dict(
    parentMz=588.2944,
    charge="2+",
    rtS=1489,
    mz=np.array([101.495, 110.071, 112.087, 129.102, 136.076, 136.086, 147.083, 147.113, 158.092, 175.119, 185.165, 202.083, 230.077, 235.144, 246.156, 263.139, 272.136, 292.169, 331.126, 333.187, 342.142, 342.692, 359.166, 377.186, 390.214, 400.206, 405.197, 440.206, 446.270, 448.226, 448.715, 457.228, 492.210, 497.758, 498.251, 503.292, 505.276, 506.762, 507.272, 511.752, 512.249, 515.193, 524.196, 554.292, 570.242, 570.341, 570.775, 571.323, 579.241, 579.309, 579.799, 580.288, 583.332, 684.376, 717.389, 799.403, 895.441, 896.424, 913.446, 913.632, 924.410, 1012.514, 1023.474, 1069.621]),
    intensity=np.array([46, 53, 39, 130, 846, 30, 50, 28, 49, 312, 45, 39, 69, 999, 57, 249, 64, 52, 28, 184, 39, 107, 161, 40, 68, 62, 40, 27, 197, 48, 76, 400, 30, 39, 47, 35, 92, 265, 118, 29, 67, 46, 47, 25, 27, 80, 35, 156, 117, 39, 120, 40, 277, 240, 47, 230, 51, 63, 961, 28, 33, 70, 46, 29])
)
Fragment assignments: 110.071 imm H; 112.087 imm R-NH3; 136.076 imm Y; 158.092 y1-NH3; 175.119 y1; 202.083 internal-ND-CO; 230.077 internal-ND; 235.144 a2; 246.156 y2; 263.139 b2; 292.169 y5^2; 331.126 internal-NDT; 333.187 y3; 342.692 y6^2; 359.166 b3-H2O; 377.186 b3; 400.206 y7^2; 446.270 y4; 448.226 y8-H2O^2; 448.715 y8-NH3^2; 457.228 y8^2; 492.210 b4; 497.758 y9-H2O^2; 498.251 y9-NH3^2; 506.762 y9^2; 583.332 y5; 684.376 y6; 799.403 y7; 895.441 y8-H2O; 896.424 y8-NH3; 913.446 y8; 1012.514 y9
Plausible peptides: {"YVNDTHLSAR": "confident, 99%"}
Molecular formula: C50H78N16O17
Theoretical neutral mass: 1174.5731 Da
Mass error: +1.0 ppm
Bonds covered: 9 of 9
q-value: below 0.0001
Residues whose order the peaks leave open: none

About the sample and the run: Source organism: Marchantia polymorpha. The proteins underwent trypsin digestion. Acquisition: HCD on Q Exactive Plus.